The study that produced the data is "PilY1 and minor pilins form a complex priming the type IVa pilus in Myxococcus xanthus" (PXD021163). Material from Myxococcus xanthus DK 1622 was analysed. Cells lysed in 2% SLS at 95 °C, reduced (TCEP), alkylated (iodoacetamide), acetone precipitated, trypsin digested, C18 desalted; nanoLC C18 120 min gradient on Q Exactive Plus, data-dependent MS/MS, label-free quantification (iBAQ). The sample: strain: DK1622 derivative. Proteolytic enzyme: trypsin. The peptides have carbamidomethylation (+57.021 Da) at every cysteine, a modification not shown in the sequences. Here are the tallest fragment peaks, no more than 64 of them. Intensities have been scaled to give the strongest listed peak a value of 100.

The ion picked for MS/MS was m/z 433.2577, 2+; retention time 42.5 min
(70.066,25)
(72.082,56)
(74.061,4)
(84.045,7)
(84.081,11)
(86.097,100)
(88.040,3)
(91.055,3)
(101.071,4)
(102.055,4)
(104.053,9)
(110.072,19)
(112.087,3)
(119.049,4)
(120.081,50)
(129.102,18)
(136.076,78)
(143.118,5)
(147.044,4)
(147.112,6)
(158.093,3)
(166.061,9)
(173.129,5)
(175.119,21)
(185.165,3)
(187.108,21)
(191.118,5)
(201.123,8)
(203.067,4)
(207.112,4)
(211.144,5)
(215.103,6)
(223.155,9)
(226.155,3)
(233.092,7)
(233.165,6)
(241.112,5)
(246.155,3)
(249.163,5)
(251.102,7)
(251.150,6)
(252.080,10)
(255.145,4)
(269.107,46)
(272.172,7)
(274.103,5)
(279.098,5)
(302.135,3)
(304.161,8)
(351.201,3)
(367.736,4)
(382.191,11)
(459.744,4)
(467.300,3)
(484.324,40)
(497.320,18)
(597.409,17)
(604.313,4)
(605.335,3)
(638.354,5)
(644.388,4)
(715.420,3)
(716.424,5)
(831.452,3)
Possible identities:
1. MHIPLVR [0.95]
Error: +0.5 ppm
Share of listed intensity explained: 50%
Backbone bonds with an ion: 4 of 6
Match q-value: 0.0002
Source protein: Non-ribosomal peptide synthetase/polyketide synthase (MXAN_3779, Q1D5W2)
Taxon: Myxococcus xanthus
Measured neutral mass: 864.501 Da
Stretches of unproven order: P4-V6
Peak labels:
(70.066,25) "immonium P"
(72.082,56) "immonium V"
(74.061,4) "n/a"
(84.045,7) "n/a"
(84.081,11) "n/a"
(86.097,100) "immonium L/I"
(88.040,3) "n/a"
(91.055,3) "n/a"
(101.071,4) "n/a"
(102.055,4) "n/a"
(104.053,9) "immonium M"
(110.072,19) "immonium H"
(112.087,3) "immonium R-NH3"
(119.049,4) "n/a"
(120.081,50) "n/a"
(129.102,18) "n/a"
(136.076,78) "n/a"
(143.118,5) "n/a"
(147.044,4) "n/a"
(147.112,6) "n/a"
(158.093,3) "y1-NH3"
(166.061,9) "n/a"
(173.129,5) "n/a"
(175.119,21) "y1"
(185.165,3) "n/a"
(187.108,21) "n/a"
(191.118,5) "n/a"
(201.123,8) "n/a"
(203.067,4) "n/a"
(207.112,4) "n/a"
(211.144,5) "int IP"
(215.103,6) "n/a"
(223.155,9) "int HI-CO"
(226.155,3) "n/a"
(233.092,7) "n/a"
(233.165,6) "n/a"
(241.112,5) "a2"
(246.155,3) "n/a"
(249.163,5) "n/a"
(251.102,7) "n/a"
(251.150,6) "int HI"
(252.080,10) "n/a"
(255.145,4) "n/a"
(269.107,46) "b2"
(272.172,7) "n/a"
(274.103,5) "n/a"
(279.098,5) "n/a"
(302.135,3) "n/a"
(304.161,8) "n/a"
(351.201,3) "n/a"
(367.736,4) "y6 2+"
(382.191,11) "b3"
(459.744,4) "n/a"
(467.300,3) "y4-NH3"
(484.324,40) "y4"
(497.320,18) "n/a"
(597.409,17) "y5"
(604.313,4) "n/a"
(605.335,3) "n/a"
(638.354,5) "n/a"
(644.388,4) "n/a"
(715.420,3) "n/a"
(716.424,5) "n/a"
(831.452,3) "n/a"